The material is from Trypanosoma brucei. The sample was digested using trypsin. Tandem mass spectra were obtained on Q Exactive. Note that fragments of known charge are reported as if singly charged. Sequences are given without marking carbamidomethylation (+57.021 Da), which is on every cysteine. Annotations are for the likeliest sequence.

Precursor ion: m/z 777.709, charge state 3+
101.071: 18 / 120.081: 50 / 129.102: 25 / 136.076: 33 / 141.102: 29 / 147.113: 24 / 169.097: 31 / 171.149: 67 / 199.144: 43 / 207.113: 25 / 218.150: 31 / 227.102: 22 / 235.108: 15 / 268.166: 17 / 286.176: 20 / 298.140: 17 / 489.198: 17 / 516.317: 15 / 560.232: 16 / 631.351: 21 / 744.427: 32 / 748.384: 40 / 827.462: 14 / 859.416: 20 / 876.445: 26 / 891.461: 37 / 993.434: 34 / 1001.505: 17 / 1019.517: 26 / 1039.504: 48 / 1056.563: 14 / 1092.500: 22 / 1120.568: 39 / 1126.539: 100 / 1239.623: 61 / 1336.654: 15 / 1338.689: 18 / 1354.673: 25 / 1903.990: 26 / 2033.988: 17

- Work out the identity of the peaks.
  imm. Q: 101.071
imm. F: 120.081
y_1-18: 129.102
imm. Y: 136.076
a_2: 141.102
y_1: 147.113
b_2: 169.097
internal SF-28: 207.113
internal PE: 227.102
internal SF: 235.108
b_3: 298.140
internal PEFD: 489.198
b_5: 560.232
y_6: 748.384
y_7-17: 859.416
y_7: 876.445
b_9: 993.434
y_8: 1039.504
b_10: 1092.500
y_9: 1126.539
y_10: 1239.623
y_11: 1338.689
y_17: 2033.988

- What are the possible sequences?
  1) APEFDASFQVLSYQTDEQKK (confidence 0.99)

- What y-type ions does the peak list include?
  y1, y6, y7, y8, y9, y10, y11 and y17.

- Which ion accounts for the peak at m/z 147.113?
  You are looking at y_1 at m/z 147.113, which corresponds to the last residue (K), charge 1+.

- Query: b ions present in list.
  b2, b3, b5, b9 and b10.

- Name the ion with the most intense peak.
  Peak m/z 1126.539 -> y_9: the last 9 residues (SYQTDEQKK), charge 1+.